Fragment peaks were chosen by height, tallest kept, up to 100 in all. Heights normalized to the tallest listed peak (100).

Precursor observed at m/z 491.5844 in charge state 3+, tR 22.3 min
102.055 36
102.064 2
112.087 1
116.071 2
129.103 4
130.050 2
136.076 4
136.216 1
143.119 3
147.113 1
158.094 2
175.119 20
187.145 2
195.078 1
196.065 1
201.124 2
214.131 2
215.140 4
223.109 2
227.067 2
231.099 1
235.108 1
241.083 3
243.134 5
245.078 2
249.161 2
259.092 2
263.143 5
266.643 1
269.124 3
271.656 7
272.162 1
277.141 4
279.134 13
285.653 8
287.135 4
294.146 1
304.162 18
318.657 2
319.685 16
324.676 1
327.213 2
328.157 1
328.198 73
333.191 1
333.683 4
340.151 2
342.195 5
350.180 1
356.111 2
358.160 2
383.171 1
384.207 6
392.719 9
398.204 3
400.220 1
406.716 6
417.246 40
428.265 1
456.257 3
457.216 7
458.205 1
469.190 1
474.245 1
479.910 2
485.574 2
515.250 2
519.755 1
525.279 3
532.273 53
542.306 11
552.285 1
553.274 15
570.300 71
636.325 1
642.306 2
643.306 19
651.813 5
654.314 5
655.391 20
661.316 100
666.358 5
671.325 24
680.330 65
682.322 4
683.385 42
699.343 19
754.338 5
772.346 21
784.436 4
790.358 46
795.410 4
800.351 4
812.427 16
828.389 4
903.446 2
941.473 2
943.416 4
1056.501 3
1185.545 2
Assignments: 175.119 y_1, 304.162 y_2, 417.246 y_3, 532.273 y_4, 266.643 y_4++, 661.316 y_5, 790.358 y_6, 903.446 y_7, 651.813 y_10++, 680.330 y_11++, 327.213 b_3, 456.257 b_4, 570.300 b_5, 285.653 b_5++, 683.385 b_6, 342.195 b_6++, 812.427 b_7, 406.716 b_7++, 941.473 b_8, 1056.501 b_9, 158.094 y_1-NH3, 287.135 y_2-NH3, 400.220 y_3-NH3, 515.250 y_4-NH3, 643.306 y_5-H2O, 772.346 y_6-H2O, 671.325 y_11-H2O++, 552.285 b_5-H2O, 553.274 b_5-NH3, 277.141 b_5-NH3++, 666.358 b_6-NH3, 333.191 b_6-H2O++, 333.683 b_6-NH3++, 398.204 b_7-NH3++, 143.119 a_2, 428.265 a_4, 542.306 a_5, 655.391 a_6, 784.436 a_7, 214.131 internal GR, 215.140 internal LE-CO, 227.067 internal ED-H2O, 231.099 internal EE-CO, 241.083 internal EE-H2O, 243.134 internal LE, 245.078 internal ED, 259.092 internal EE, 340.151 internal EDL-H2O, 358.160 internal EDL, 457.216 internal GREN, 102.055 immonium E, 112.087 immonium R-NH3
Peptide: IGRENLEEDLER, 99%
Calculated mass: 1471.7267 Da
Share of listed intensity explained: 75%
Bonds covered: 11 of 11
Protein match: Mandelate racemase (Celly_0412, F0RIC1)
Position in protein: 170-181
Species: Cellulophaga lytica
Neutral mass: 1471.731 Da
Order not fixed by the main ion series: none

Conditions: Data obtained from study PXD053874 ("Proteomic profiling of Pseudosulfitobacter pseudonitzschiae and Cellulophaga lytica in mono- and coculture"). Species in the dataset: Cellulophaga lytica and Pseudosulfitobacter pseudonitzschiae. Sample details: material: cells from agar colonies; medium: RMAR agar (1.2% agar). Proteins were cut into peptides with trypsin. Which instrument and fragmentation? Orbitrap Exploris 480 and HCD.